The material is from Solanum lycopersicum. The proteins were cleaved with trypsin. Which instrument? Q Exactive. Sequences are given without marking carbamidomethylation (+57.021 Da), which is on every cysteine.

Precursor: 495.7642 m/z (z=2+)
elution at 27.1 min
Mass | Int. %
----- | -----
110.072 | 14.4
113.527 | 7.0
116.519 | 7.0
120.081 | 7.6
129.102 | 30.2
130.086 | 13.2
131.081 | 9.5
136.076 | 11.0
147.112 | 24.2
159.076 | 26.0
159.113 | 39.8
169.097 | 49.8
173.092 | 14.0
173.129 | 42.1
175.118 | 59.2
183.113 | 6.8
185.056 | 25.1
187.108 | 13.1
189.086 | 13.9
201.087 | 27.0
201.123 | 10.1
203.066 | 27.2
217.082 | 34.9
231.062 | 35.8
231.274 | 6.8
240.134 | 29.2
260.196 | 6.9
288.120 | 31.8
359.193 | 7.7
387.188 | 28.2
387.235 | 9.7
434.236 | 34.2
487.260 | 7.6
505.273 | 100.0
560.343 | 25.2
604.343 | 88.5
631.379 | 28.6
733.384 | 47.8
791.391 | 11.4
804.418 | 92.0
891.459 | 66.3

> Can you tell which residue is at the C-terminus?
The residue is arginine (R).

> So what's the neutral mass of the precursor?
A neutral mass of 989.514 Da follows from (m/z − 1.00728) × 2.

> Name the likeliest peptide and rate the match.
VSAEVAASTR
Estimated probability: 0.99
Next best: none in contention

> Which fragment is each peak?
internal-SA-CO 131.08
internal-SA 159.08
a2 159.11
b2-H2O 169.10
internal-AE-CO 173.09
y1 175.12
b2 187.11
internal-ST 189.09
internal-AE 201.09
b3-H2O 240.13
internal-SAE 288.12
a4 359.19
b4 387.19
y4 434.24
y5 505.27
y6 604.34
y7 733.38
y8 804.42
y9 891.46

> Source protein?
Triosephosphate isomerase, cytosolic (LOC101260332, A0A3Q7FZI5), residues 197 to 206.

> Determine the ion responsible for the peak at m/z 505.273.
The ion observed at m/z 505.273 is y5. It represents the last 5 residues (AASTR), charge 1+.

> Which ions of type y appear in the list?
y1, y4, y5, y6, y7, y8 and y9.

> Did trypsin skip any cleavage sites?
No missed sites.